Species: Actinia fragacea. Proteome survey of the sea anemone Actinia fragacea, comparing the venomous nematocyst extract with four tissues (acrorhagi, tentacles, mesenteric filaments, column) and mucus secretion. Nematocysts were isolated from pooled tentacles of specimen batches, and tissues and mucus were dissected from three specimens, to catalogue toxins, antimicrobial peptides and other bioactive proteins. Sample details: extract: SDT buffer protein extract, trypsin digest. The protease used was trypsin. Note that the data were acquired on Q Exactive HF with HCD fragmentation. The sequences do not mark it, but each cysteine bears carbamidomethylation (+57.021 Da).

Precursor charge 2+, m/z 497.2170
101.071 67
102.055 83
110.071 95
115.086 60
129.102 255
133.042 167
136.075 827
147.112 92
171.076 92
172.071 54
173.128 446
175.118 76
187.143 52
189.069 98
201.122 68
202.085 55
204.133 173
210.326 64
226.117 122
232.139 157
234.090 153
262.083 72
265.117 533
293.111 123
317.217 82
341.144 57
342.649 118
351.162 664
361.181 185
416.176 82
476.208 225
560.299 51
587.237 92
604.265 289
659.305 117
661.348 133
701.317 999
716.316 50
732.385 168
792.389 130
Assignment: YEPQDEGR (confidence 99%)
Chemical formula: C41H60N12O17
Intensity explained: 62%
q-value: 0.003
From protein: Filamin-A-like (LOC116305872, A0A6P8IWE9)
Residues: 1483-1490
Measured neutral mass: 992.419 Da
Specificity: one end was not made by the enzyme
Fragment annotation:
* 101.07 = immonium Q
* 102.06 = immonium E
* 136.08 = immonium Y
* 175.12 = y1
* 226.12 = PQ internal
* 232.14 = y2
* 265.12 = a2
* 293.11 = b2
* 341.14 = PQD internal
* 342.65 = y6-NH3 2+
* 351.16 = y6 2+
* 361.18 = y3
* 476.21 = y4
* 587.24 = y5-NH3
* 604.27 = y5
* 701.32 = y6